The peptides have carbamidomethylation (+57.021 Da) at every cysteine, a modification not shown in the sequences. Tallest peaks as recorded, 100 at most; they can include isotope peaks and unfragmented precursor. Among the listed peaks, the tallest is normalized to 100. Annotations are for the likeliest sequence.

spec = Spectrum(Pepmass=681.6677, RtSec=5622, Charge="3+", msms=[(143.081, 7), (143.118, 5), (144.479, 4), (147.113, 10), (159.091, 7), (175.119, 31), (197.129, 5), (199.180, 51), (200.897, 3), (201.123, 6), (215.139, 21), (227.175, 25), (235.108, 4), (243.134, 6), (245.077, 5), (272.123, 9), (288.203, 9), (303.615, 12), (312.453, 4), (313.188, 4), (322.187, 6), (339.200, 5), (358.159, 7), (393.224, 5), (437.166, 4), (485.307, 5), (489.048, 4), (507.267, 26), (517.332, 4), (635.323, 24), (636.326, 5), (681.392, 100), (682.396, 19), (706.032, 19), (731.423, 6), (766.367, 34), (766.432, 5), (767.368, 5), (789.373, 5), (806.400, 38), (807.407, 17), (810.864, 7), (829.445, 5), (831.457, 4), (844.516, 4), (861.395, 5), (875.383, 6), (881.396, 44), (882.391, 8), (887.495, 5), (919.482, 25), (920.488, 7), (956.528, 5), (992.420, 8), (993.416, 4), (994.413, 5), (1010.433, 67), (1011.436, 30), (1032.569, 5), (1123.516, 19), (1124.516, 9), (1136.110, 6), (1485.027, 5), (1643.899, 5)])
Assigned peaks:
* 175.12 = y1 +R
* 322.19 = y2 +F
* 393.22 = y3 +A
* 507.27 = y4 +N
* 635.32 = y5 +Q
* 766.37 = y6 +M
* 881.40 = y7 +D
* 1010.43 = y8 +E
* 1123.52 = y9 +L
* 806.40 = b7
* 919.48 = b8 +L
* 1032.57 = b9 +L
* 992.42 = y8-H2O
* 789.37 = b7-NH3
* 199.18 = LL-CO internal
* 215.14 = LE-CO internal
* 227.18 = LL internal
* 235.11 = YA internal
* 243.13 = LE internal
* 245.08 = ED internal
* 313.19 = AQL internal
* 358.16 = LED internal
* 437.17 = SDYA internal
* 636.33 = y5 13C
* 767.37 = y6 13C
* 807.41 = b7 13C
* 920.49 = b8 13C
* 993.42 = y8-H2O 13C
* 994.41 = y8-H2O 13C2
* 1011.44 = y8 13C
* 1124.52 = y9 13C
Proposed peptides: {"IKSDYAQLLEDMQNAFR as its M+1 isotope": "90%"}
Modified residues: none
Formula: C89H140N24O29S
Intensity explained: 64%
Cleavages seen: 10 of 16
Protein match: V-type proton ATPase catalytic subunit A (ATP6V1A, P38606)
Position in protein: 597-613
Precursor neutral mass: 2041.981 Da (M+1 peak)

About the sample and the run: Taxonomy: Homo sapiens. The sample: strain: primary adipose-derived stem cells; medium: StemPro E8 serum- and albumin-free medium; time: 24 h preconditioning; method: nanoUPLC C18 reversed phase, Q Exactive Plus, positive mode, label-free. The sample was digested using trypsin. Fragmentation was carried out by HCD.